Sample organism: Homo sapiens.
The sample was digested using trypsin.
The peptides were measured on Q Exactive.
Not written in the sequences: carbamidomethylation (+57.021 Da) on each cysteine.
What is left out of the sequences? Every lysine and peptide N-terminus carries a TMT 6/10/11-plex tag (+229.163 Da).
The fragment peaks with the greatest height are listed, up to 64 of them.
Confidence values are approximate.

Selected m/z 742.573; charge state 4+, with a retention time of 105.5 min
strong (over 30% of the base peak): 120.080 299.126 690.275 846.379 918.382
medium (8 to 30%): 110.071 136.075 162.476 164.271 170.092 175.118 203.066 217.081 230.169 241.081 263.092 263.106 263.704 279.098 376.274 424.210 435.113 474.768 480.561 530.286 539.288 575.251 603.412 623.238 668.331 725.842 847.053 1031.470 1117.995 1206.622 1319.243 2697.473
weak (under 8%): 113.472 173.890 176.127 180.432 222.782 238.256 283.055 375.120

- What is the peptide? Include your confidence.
  1) DDDDIDLFGS[Phospho]DDEEESEEAKR (99%)

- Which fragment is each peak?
  918.38,b(6)
690.28,b(4)
120.08,immonium F
846.38,y(13)-H3PO4²⁺
175.12,y(1)
230.17,intact tag
474.77,y(6)²⁺
668.33,y(9)²⁺
575.25,b(3)
725.84,y(10)²⁺
539.29,y(7)²⁺
1031.47,b(7)
1206.62,y(8)
603.41,y(3)
530.29,y(7)-H2O²⁺
217.08,internal ES

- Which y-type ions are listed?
  y1, y3, y6, y7, y8, y9 and y10.

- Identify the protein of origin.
  Elongation factor 1-beta (EEF1B2, P24534), residues 97 to 117.

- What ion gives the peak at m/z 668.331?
  Peak m/z 668.331 -> y(9)²⁺: the last 9 residues (EEESEEAKR), charge 2+.